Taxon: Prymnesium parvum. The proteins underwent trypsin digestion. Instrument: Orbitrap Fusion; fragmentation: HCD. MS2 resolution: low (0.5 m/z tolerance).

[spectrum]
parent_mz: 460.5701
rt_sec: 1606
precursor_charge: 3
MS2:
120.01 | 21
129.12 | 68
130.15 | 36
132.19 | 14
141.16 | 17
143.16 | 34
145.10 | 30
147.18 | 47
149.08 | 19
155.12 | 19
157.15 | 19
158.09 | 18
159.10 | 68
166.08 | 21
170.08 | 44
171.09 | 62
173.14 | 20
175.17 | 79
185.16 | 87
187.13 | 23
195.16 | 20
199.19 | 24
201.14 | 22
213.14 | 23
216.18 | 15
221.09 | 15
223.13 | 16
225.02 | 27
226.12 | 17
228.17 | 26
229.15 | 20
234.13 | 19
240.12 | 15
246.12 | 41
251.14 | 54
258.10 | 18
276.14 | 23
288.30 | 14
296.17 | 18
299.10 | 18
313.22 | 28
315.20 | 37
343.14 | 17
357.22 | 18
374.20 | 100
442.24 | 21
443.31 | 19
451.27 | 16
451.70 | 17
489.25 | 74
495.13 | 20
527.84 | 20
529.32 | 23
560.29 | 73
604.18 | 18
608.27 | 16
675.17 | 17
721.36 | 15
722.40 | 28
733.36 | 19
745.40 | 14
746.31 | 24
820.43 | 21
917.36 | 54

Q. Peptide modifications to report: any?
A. No, there is none to report.

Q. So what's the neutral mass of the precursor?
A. 1378.688 Da, which is the difference m/z − 1.00728 multiplied by 3.

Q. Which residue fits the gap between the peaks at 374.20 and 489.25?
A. Gap of 115.05 observed, consistent with residue mass 115.03 for aspartate (D).

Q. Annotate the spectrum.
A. y1 = 175.17; a2 = 185.16; b2-H2O = 195.16; b2 = 213.14; y2-H2O = 228.17; y2 = 246.12; y3-NH3 = 357.22; y3 = 374.20; y4 = 489.25; y10++ = 527.84; y5 = 560.29; y7 = 746.31; b8 = 820.43; y9 = 917.36

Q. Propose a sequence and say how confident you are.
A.
- VLLHGNADADQAR - almost certain, 99%

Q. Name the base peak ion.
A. m/z 374.20 corresponds to y3, i.e. the last 3 residues (QAR), charge 1+.